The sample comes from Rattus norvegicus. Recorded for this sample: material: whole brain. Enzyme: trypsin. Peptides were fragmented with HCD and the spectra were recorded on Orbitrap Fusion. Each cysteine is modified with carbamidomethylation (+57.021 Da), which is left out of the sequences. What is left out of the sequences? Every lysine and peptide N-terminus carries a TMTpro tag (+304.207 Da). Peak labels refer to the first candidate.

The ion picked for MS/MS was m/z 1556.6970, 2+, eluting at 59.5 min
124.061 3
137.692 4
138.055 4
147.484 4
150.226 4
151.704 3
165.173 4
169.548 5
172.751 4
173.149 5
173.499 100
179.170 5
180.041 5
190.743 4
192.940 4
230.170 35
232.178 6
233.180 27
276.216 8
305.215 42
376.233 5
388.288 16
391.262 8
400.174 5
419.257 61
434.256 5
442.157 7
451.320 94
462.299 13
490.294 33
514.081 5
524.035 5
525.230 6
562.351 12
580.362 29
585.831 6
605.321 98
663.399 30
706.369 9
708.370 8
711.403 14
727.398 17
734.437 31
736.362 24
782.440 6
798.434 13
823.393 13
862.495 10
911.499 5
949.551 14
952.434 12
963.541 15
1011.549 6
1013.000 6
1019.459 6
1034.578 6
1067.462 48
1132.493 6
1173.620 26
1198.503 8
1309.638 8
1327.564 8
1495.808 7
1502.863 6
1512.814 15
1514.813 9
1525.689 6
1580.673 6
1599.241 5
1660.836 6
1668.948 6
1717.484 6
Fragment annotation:
  451.32 y1
  580.36 y2
  727.40 y3
  798.43 y4
  419.26 b1
  490.29 b2
  605.32 b3
  736.36 b4
  823.39 b5
  952.43 b6
  1067.46 b7
  1198.50 b8
  562.35 y2-H2O
  663.40 y3-CH4SO
  734.44 y4-CH4SO
  862.50 y5-CH4SO
  963.54 y6-CH4SO
  1034.58 y7-CH4SO
  1309.64 y9-CH4SO
  391.26 a1
  462.30 a2
  708.37 a4
  305.22 intact tag
Candidate sequences: {"NADMSEDMQQDAVDCATQAM[+15.9949]EK": 0.65, "NADMSEDM[+15.9949]QQDAVDCATQAMEK": 0.35}
Protein's organism: Rattus norvegicus
Measured neutral mass: 3111.379 Da